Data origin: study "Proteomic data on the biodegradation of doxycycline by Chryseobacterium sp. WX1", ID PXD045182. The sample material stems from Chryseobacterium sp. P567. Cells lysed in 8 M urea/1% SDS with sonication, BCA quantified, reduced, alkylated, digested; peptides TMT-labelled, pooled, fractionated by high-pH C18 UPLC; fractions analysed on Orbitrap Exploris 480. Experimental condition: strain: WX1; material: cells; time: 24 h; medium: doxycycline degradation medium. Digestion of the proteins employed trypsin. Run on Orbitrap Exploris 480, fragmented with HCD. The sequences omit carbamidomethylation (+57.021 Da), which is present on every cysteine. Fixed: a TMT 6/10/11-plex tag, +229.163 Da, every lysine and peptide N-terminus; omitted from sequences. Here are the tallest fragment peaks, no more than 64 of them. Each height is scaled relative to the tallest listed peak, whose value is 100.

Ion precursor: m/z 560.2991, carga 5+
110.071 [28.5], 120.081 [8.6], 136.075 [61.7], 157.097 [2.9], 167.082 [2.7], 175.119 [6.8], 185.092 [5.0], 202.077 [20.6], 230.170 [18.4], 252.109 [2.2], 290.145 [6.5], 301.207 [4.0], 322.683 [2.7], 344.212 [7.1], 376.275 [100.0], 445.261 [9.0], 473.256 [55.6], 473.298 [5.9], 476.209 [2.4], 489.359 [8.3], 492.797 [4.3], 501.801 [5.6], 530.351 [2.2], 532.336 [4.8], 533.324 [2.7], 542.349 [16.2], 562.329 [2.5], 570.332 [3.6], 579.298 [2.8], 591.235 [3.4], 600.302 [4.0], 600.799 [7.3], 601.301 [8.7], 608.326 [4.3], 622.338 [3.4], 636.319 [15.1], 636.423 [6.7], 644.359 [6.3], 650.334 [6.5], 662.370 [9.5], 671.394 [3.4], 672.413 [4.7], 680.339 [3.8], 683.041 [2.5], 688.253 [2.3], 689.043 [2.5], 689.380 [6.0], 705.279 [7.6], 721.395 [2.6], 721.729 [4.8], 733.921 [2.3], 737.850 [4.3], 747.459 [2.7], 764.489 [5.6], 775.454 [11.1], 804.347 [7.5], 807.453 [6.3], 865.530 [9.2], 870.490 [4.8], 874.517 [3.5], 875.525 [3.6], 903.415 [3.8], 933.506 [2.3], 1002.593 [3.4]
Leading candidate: NEYPSLGGHFEVVHHTQFLK - 0.90
PTMs: only the fixed ones
Elemental formula: C124[13C]8H195N31[15N]2O34
Theoretical neutral mass: 2796.4753 Da
Error: -5.8 ppm
Cleavages seen: 14 of 19
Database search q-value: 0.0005
Peak annotations:
376.28 y1
489.36 y2
636.42 y3
764.49 y4
865.53 y5
1002.59 y6
501.80 y6 2+
570.33 y7 2+
733.92 y10 2+
807.45 y11 2+
622.34 y14 3+
689.04 y16 3+
721.40 y17 3+
344.21 b1
473.26 b2
636.32 b3
747.46 y4-NH3
492.80 y6-H2O 2+
445.26 a2
608.33 a3
157.10 int(PS-CO)
167.08 int(PS-H2O)
185.09 int(PS)
252.11 int(GGH)
110.07 Imm-H
120.08 Imm-F
136.08 Imm-Y
230.17 cleaved tag
689.38 y16 3+ isotope
721.73 y17 3+ isotope